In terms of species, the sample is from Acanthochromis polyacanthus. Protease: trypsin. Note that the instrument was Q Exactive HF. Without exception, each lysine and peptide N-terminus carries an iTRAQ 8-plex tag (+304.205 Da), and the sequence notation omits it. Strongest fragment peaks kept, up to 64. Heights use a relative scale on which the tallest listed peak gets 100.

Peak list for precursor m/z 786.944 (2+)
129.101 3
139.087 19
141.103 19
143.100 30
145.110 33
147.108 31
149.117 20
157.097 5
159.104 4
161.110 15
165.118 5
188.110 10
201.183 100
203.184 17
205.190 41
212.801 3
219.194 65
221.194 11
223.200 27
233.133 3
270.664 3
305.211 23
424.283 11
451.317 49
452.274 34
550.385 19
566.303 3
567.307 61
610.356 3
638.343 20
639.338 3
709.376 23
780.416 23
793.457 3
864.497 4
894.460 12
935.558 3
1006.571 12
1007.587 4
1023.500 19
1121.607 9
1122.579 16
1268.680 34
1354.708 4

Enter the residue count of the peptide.
Number of residues: 9.

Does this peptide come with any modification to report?
No modification to report.

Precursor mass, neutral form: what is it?
A neutral mass of 1571.873 Da follows from (m/z − 1.00728) × 2.

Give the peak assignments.
451.32 (y1 +K), 550.39 (y2 +V), 1006.57 (y7), 1121.61 (y8 +D), 567.31 (b2 +FD), 638.34 (b3 +A), 709.38 (b4 +A), 780.42 (b5 +A), 894.46 (b6 +N), 1023.50 (b7 +E), 1122.58 (b8 +V), 424.28 (a1), 305.21 (whole tag)

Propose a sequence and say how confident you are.
FDAAANEVK
Confidence in the match: firm, 99%

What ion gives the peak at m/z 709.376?
m/z 709.376 is due to b4, that is, the first 4 residues (FDAA), charge 1+.

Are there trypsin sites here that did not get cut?
None were missed.

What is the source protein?
Acyl-CoA-binding protein (A0A3Q1ENG8), residues 8 to 16.

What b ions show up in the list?
b2, b3, b4, b5, b6, b7 and b8.